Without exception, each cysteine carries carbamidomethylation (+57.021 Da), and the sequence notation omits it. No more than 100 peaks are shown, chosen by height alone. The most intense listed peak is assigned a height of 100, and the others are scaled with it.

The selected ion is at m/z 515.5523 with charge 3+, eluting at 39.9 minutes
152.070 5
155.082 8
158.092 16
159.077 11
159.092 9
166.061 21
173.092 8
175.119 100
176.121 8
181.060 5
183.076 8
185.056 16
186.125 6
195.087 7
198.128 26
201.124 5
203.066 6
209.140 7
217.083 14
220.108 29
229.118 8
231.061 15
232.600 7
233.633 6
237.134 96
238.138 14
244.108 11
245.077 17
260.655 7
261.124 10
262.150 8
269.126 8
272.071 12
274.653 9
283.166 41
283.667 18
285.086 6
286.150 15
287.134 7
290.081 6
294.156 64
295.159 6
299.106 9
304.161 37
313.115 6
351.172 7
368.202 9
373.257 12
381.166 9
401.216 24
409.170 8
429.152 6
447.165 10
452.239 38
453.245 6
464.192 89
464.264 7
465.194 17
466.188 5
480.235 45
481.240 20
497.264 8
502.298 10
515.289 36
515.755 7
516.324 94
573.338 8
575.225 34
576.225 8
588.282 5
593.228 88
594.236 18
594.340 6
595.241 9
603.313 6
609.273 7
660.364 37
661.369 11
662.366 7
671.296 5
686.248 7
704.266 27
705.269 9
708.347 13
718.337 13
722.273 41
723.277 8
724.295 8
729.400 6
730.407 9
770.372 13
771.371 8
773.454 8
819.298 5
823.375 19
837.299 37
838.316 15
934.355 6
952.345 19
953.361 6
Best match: VHGWIDDEECER - high
PTMs: only the fixed ones | Error: -0.7 ppm | Intensity explained: 59% | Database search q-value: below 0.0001 | Species: Cupriavidus metallidurans | Precursor neutral mass: 1543.635 Da | Stretches of unproven order: V1-H2, I5-D6
Fragment assignments: 158.09 (y(1)-NH3+) | 159.09 (immonium W) | 175.12 (y(1)+) | 176.12 (y(1)+ iso1) | 195.09 (int(HG)) | 201.12 (int(ID-CO)) | 203.07 (int(DD-CO)) | 209.14 (a(2)+) | 217.08 (int(DE-CO)) | 229.12 (int(ID)) | 231.06 (int(DD)) | 232.60 (y(3)++) | 237.13 (b(2)+) | 238.14 (b(2)+ iso1) | 244.11 (int(GW)) | 245.08 (int(DE)) | 272.07 (int(EC-H2O)) | 286.15 (y(2)-H2O+) | 287.13 (y(2)-NH3+) | 290.08 (int(EC)) | 294.16 (b(3)+) | 295.16 (b(3)+ iso1) | 304.16 (y(2)+) | 381.17 (int(HGW)) | 447.17 (y(3)-NH3+) | 452.24 (a(4)+) | 453.25 (a(4)+ iso1) | 464.19 (y(3)+) | 465.19 (y(3)+ iso1) | 480.24 (b(4)+) | 481.24 (b(4)+ iso1) | 575.23 (y(4)-H2O+) | 576.23 (y(4)-H2O+ iso1) | 593.23 (y(4)+) | 594.24 (y(4)+ iso1) | 595.24 (y(4)+ iso2) | 704.27 (y(5)-H2O+) | 705.27 (y(5)-H2O+ iso1) | 708.35 (b(6)+) | 722.27 (y(5)+) | 723.28 (y(5)+ iso1) | 819.30 (y(6)-H2O+) | 823.38 (b(7)+) | 837.30 (y(6)+)

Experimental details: Taxon: Cupriavidus metallidurans CH34. Conditions of this sample: medium: Tris-buffered mineral salt medium with sodium gluconate. Protease: trypsin. Run on Orbitrap Exploris 480, fragmented with HCD.